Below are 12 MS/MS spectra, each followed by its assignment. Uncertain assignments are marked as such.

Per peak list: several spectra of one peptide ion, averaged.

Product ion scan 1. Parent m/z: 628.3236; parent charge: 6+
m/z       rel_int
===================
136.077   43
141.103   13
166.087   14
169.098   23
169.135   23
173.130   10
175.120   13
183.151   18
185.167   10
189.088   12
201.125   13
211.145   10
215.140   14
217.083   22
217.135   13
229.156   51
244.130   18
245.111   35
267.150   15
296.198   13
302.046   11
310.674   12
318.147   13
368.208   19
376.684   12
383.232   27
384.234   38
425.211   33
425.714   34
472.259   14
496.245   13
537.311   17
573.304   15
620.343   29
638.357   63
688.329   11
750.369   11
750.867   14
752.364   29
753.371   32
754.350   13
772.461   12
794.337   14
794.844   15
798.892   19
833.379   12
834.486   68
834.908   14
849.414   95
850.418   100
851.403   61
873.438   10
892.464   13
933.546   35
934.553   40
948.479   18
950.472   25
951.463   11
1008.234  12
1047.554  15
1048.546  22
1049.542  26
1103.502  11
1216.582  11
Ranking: {"GVQAMLDAVIDYLPSPVDVPAINGILDDGKDTPAER": 0.60}
Fragment assignments:
immonium Y 136.077
y(1) 175.120
b(3)-H2O 267.150
y(4) 472.259
y(5) 573.304
y(6) 688.329
y(14)++ 750.867
y(15)-NH3++ 798.892
y(8) 873.438
y(10) 1103.502
y(11) 1216.582

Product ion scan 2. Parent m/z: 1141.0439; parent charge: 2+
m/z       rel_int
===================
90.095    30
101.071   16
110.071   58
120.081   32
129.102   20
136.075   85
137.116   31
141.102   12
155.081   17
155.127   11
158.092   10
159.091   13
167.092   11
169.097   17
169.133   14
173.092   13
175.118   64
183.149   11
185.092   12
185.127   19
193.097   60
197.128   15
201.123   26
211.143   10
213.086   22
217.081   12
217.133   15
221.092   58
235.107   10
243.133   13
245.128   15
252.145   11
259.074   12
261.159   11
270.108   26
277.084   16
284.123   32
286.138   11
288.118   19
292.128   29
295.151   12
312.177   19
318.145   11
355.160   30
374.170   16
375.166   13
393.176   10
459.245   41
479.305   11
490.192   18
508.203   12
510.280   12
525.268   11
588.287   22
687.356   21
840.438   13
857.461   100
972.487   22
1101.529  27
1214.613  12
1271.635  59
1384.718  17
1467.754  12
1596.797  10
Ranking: {"GYATDIEM(+15.99)IGIEDGIVEFHR": 0.99}
Fragment assignments:
immonium H 110.071
immonium F 120.081
immonium Y 136.075
int AT-H2O 155.081
y(1)-NH3 158.092
int AT 173.092
y(1) 175.118
a(2) 193.097
int TD 217.081
b(2) 221.092
int YA 235.107
int IE 243.133
int EM(+15.99)-H2O 259.074
int ATD-H2O 270.108
int EM(+15.99) 277.084
int DGI 286.138
int ATD 288.118
b(3) 292.128
y(2)-NH3 295.151
y(2) 312.177
int M(+15.99)IG 318.145
b(4)-H2O 375.166
b(4) 393.176
y(3) 459.245
b(5)-H2O 490.192
b(5) 508.203
y(4) 588.287
y(5) 687.356
y(7)-NH3 840.438
y(7) 857.461
y(8) 972.487
y(9) 1101.529
y(10) 1214.613
y(11) 1271.635
y(12) 1384.718
y(13)-CH4SO 1467.754
y(14)-CH4SO 1596.797

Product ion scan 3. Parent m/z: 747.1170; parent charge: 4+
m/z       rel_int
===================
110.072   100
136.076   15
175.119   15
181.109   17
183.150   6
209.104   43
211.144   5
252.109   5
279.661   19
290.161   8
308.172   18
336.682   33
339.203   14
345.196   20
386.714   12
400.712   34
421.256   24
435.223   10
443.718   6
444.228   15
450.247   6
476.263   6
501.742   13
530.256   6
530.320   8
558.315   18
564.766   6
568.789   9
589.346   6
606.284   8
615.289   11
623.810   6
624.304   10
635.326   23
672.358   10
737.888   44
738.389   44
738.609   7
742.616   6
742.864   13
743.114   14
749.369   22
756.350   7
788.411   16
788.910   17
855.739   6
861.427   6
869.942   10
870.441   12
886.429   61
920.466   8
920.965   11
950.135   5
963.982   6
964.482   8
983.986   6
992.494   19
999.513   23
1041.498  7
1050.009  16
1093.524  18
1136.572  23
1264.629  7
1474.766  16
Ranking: {"HAVIHNQSN(+0.98)GSTYTPLQHIHNGQGAFR": 0.99}
Fragment assignments:
immonium H 110.072
immonium Y 136.076
y(1) 175.119
a(2) 181.109
int PL-CO 183.150
b(2) 209.104
int PL 211.144
int HN 252.109
b(5)++ 279.661
b(3)-H2O 290.161
b(3) 308.172
b(6)++ 336.682
int PLQ 339.203
b(7)++ 400.712
b(4) 421.256
b(8)-H2O++ 435.223
y(8)++ 443.718
b(8)++ 444.228
y(4) 450.247
int PLQH 476.263
b(9)++ 501.742
b(10)++ 530.256
a(5) 530.320
b(5) 558.315
b(11)-H2O++ 564.766
y(10)++ 568.789
int PLQHI 589.346
b(12)-H2O++ 615.289
y(6) 635.326
b(6) 672.358
y(13)++ 737.888
y(13)++ isotope 738.389
p-H2O++++ 742.616
p-NH3++++ 742.864
p-NH3++++ isotope 743.114
y(7) 749.369
b(14)++ 756.350
y(14)++ 788.411
y(14)++ isotope 788.910
y(23)+++ 855.739
y(15)++ 869.942
y(15)++ isotope 870.441
y(8) 886.429
y(16)++ 920.466
y(16)++ isotope 920.965
y(26)+++ 950.135
y(17)++ 963.982
y(17)++ isotope 964.482
y(18)-NH3++ 983.986
y(18)++ 992.494
y(9) 999.513
y(19)++ 1050.009
y(20)++ 1093.524
y(10) 1136.572
y(11) 1264.629
y(13) 1474.766

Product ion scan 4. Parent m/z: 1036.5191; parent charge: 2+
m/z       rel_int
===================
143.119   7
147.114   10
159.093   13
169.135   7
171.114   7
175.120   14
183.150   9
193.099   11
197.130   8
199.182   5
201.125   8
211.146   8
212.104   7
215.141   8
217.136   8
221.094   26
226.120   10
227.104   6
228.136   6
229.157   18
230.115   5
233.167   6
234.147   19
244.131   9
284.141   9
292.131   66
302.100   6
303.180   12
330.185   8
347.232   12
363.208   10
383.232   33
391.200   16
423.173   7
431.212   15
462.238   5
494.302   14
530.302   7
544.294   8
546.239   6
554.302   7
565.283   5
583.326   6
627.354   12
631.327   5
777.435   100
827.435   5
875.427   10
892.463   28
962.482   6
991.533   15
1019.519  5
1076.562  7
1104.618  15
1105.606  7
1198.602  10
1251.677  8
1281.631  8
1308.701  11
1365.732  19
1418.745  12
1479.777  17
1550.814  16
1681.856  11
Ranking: {"GYAVMANGGFLVDPWFISK": 0.99}
Fragment assignments:
int AV-CO 143.119
y(1) 147.114
immonium W 159.093
int AV 171.114
a(2) 193.099
int IS 201.125
b(2) 221.094
y(2) 234.147
int PW 284.141
b(3) 292.131
y(3) 347.232
a(4) 363.208
b(4) 391.200
int PWF 431.212
y(4) 494.302
y(9)-NH3++ 544.294
int DPWF 546.239
int PWFIS 631.327
y(6) 777.435
y(7) 892.463
y(8) 991.533
y(9) 1104.618
y(9) isotope 1105.606
y(10) 1251.677
y(11) 1308.701
y(12) 1365.732
y(13) 1479.777
y(14) 1550.814
y(15) 1681.856

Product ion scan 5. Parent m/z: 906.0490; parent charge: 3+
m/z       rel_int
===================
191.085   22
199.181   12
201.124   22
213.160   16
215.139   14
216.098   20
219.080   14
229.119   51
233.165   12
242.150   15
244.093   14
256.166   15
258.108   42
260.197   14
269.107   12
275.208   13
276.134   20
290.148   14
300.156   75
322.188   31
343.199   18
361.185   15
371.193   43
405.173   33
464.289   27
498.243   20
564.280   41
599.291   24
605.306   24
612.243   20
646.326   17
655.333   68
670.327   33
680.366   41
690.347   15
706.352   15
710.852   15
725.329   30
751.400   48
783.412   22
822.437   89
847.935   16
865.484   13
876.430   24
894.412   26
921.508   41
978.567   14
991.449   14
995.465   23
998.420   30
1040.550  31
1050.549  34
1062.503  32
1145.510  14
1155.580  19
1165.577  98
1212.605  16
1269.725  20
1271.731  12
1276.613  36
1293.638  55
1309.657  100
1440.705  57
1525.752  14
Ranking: {"HMDDIISGEFSSGM(+15.99)MADWANDDKK": 0.45, "HMDDIISGEFSSGMM(+15.99)ADWANDDKK": 0.45}
Positional isomers that this scan does not fully resolve.
Fragment assignments, taking the likeliest candidate:
b(2) 269.107
y(2) 275.208
b(5) 612.243
y(6) 690.347
b(6) 725.329
y(7) 876.430
y(8) 991.449
b(9) 998.420
y(9) 1062.503
b(10) 1145.510

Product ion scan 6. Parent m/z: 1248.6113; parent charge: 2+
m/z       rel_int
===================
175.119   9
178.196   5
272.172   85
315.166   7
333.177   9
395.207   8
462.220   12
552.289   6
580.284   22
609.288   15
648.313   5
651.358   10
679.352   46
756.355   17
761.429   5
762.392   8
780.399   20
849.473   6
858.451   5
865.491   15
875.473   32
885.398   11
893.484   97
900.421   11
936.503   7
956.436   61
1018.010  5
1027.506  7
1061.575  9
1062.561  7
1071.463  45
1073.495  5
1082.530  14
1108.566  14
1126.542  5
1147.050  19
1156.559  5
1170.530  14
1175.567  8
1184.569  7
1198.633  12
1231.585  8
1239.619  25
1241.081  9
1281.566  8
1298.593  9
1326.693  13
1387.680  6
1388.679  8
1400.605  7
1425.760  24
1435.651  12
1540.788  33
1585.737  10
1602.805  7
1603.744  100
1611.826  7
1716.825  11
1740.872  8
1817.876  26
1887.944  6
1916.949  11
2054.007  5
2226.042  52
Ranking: {"GKEQHVTIPAHQVN(+0.98)AEFFEEGK": 0.99}
Fragment assignments:
b(3) 315.166
y(3) 333.177
y(4) 462.220
a(5) 552.289
b(5) 580.284
y(5) 609.288
int PAHQVN(+0.98) 648.313
a(6) 651.358
b(6) 679.352
y(6) 756.355
b(7)-H2O 762.392
b(7) 780.399
a(8) 865.491
b(8)-H2O 875.473
y(7) 885.398
b(8) 893.484
y(8) 956.436
b(18)++ 1018.010
y(18)++ 1027.506
b(10) 1061.575
y(9) 1071.463
b(19)++ 1082.530
b(20)++ 1147.050
y(10) 1170.530
b(21)++ 1175.567
b(11) 1198.633
p-H2O++ 1239.619
y(11)-NH3 1281.566
y(11) 1298.593
b(12) 1326.693
b(13) 1425.760
y(12) 1435.651
b(14) 1540.788
y(14)-H2O 1585.737
y(14) 1603.744
b(15) 1611.826
y(15) 1716.825
b(16) 1740.872
y(16) 1817.876
b(17) 1887.944
y(17) 1916.949
y(18) 2054.007

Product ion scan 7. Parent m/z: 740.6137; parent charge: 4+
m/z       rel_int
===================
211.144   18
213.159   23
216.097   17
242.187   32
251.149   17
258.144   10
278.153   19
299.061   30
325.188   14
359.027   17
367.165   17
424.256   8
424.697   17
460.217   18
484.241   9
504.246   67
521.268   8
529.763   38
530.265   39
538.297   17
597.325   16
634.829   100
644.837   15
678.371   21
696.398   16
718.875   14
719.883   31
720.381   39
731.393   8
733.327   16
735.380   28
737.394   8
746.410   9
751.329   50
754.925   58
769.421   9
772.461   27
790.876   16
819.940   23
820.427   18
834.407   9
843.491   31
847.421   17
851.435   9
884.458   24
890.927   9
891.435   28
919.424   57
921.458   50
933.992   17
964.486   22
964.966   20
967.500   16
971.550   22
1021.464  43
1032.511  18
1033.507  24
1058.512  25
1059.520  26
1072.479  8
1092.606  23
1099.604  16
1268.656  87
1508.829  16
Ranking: {"HLSPDGSGPALFSLANM(+15.99)VKPGTFDPEMK": 0.90}
Fragment assignments:
b(2) 251.149
y(2) 278.153
b(8)-H2O++ 367.165
b(9)++ 424.697
b(10)++ 460.217
y(4) 504.246
b(8)-H2O 733.327
b(8) 751.329
y(14)++ 790.876
y(15)++ 847.421
y(16)++ 890.927
a(10) 891.435
b(10) 919.424
y(9) 1021.464
b(11) 1032.511
b(11) isotope 1033.507

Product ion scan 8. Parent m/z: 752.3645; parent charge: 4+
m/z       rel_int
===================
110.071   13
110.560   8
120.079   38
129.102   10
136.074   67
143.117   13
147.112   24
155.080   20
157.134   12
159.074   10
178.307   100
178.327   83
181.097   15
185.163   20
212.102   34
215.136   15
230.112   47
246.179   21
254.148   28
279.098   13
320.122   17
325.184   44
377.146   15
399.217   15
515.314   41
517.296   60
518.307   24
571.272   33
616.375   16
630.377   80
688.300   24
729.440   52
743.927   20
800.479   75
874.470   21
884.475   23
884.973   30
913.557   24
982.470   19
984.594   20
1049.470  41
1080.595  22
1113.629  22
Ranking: {"GM(+15.99)NTAVGDEGGYAPN(+0.98)LGSNAEALAVIAEAVK": 0.45, "GM(+15.99)NTAVGDEGGYAPNLGSN(+0.98)AEALAVIAEAVK": 0.30, "GM(+15.99)N(+0.98)TAVGDEGGYAPNLGSNAEALAVIAEAVK": 0.10}
Positional isomers that this scan does not fully resolve.
Fragment assignments, taking the likeliest candidate:
y(1)-H2O 129.102
immonium Y 136.074
y(1) 147.112
y(2) 246.179
y(5) 517.296
y(5) isotope 518.307
y(6) 630.377
y(7) 729.440
y(8) 800.479
y(18)++ 884.475
y(18)++ isotope 884.973
y(9) 913.557
y(10) 984.594
y(11) 1113.629

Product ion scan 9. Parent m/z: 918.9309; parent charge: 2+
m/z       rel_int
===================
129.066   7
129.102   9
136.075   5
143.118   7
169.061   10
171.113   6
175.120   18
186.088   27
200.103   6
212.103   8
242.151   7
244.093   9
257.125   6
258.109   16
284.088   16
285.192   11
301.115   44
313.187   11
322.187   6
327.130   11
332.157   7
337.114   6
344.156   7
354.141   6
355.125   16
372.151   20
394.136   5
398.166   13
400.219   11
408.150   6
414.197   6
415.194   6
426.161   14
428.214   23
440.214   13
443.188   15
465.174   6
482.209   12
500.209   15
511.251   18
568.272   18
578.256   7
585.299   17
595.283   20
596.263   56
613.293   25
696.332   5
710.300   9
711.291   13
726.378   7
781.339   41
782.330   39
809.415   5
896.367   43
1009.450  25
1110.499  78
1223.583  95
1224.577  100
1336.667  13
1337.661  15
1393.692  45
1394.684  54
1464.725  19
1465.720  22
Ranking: {"GQDAAGIITIDAN(+0.98)NC(+57.02)FR": 0.95}
Fragment assignments:
int AG 129.066
int GI-CO 143.118
b(2)-NH3 169.061
int GI 171.113
y(1) 175.120
b(2) 186.088
int AAG 200.103
int AGI 242.151
int QD 244.093
int DAA 258.109
b(3)-NH3 284.088
b(3) 301.115
int AAGI 313.187
y(2) 322.187
a(4) 344.156
b(4)-H2O 354.141
b(4)-NH3 355.125
b(4) 372.151
a(5) 415.194
b(5)-NH3 426.161
b(5) 443.188
y(3) 482.209
b(6) 500.209
y(4)-H2O 578.256
a(7) 585.299
b(7)-H2O 595.283
y(4) 596.263
b(7) 613.293
y(5) 711.291
b(8) 726.378
y(6) 782.330
b(9)-H2O 809.415
b(13)-H2O 1223.583
y(10) 1224.577
y(11) 1337.661
y(12) 1394.684
y(13) 1465.720

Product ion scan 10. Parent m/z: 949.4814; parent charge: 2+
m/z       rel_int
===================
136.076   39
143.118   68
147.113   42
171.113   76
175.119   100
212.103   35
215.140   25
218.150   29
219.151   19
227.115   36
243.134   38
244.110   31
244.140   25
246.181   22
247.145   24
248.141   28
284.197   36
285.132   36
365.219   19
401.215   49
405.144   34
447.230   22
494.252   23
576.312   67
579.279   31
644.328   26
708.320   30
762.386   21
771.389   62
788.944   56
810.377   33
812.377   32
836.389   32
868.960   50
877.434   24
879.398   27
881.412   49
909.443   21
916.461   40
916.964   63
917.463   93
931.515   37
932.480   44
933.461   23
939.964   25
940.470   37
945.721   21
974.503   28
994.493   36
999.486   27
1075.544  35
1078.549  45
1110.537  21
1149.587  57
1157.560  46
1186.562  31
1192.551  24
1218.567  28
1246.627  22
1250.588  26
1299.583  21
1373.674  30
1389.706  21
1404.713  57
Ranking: {"GWLHGTQSQLEFLPER": 0.90}
Fragment assignments:
y(1) 175.119
b(2) 244.110
y(3) 401.215
b(4) 494.252
y(13)++ 771.389
p-H2O++ 940.470
y(12) 1404.713

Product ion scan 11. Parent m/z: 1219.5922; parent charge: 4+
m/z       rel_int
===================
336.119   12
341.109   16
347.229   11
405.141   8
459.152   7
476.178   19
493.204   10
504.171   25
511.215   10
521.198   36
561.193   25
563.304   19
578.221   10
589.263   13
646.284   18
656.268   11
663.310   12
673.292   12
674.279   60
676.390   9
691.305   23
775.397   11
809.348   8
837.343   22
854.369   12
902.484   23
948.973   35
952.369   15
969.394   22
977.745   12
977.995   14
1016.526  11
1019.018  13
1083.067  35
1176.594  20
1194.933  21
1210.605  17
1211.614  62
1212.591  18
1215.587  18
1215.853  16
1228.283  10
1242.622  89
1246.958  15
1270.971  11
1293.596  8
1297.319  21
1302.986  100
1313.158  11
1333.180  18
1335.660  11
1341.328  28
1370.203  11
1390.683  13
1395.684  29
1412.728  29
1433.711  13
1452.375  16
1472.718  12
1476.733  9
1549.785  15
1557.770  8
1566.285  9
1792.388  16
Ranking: {"GYDNAGLYDPAGVGGTHVMYVLHHADKPNLYHGLPENPEISETVK": 0.90}
Fragment assignments:
b(3) 336.119
y(3) 347.229
a(5) 493.204
b(5)-NH3 504.171
b(5) 521.198
b(6)-NH3 561.193
y(5) 563.304
b(6) 578.221
a(7) 663.310
b(7)-H2O 673.292
b(7)-NH3 674.279
y(6) 676.390
b(7) 691.305
y(14)++ 775.397
b(8)-NH3 837.343
b(8) 854.369
y(8) 902.484
b(9)-NH3 952.369
b(9) 969.394
y(9) 1016.526
y(18)++ 1019.018
y(19)++ 1083.067
y(32)+++ 1194.933
y(11) 1242.622
y(34)+++ 1246.958
y(36)+++ 1302.986
y(23)++ 1313.158
y(37)+++ 1341.328
y(38)+++ 1395.684
y(13) 1412.728
y(14) 1549.785
y(27)-NH3++ 1557.770
y(27)++ 1566.285

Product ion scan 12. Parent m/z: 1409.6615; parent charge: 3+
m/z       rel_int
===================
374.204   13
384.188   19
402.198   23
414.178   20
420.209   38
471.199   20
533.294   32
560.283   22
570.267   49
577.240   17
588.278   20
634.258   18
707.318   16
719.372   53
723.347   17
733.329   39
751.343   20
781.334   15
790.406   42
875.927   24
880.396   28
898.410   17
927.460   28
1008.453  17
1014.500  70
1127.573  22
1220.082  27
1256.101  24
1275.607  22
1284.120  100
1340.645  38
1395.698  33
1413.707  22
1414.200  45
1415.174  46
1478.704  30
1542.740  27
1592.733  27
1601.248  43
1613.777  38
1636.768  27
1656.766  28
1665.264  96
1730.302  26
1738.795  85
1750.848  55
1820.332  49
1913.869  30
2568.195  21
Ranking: {"GVSGTWYFGANMEFIGATMQQTVHAEQSAISHAWLSGEK": 0.99}
Fragment assignments:
a(5) 374.204
b(5)-H2O 384.188
b(5) 402.198
y(4) 420.209
y(5) 533.294
a(6) 560.283
b(6)-H2O 570.267
b(6) 588.278
y(6) 719.372
a(7) 723.347
b(7)-H2O 733.329
b(7) 751.343
y(7) 790.406
y(16)++ 875.927
b(8)-H2O 880.396
b(8) 898.410
y(8) 927.460
b(10)-H2O 1008.453
y(9) 1014.500
y(10) 1127.573
y(22)++ 1220.082
y(24)-NH3++ 1275.607
y(24)++ 1284.120
y(25)++ 1340.645
y(13)-H2O 1395.698
y(13) 1413.707
y(26)++ 1414.200
y(27)++ 1478.704
y(14) 1542.740
y(29)-NH3++ 1592.733
y(29)++ 1601.248
y(15) 1613.777
y(30)++ 1636.768
y(31)-NH3++ 1656.766
y(31)++ 1665.264
y(32)-NH3++ 1730.302
y(32)++ 1738.795
y(16) 1750.848
y(33)++ 1820.332

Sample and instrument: The sample was prepared from Escherichia coli. The spectra were recorded with HCD fragmentation.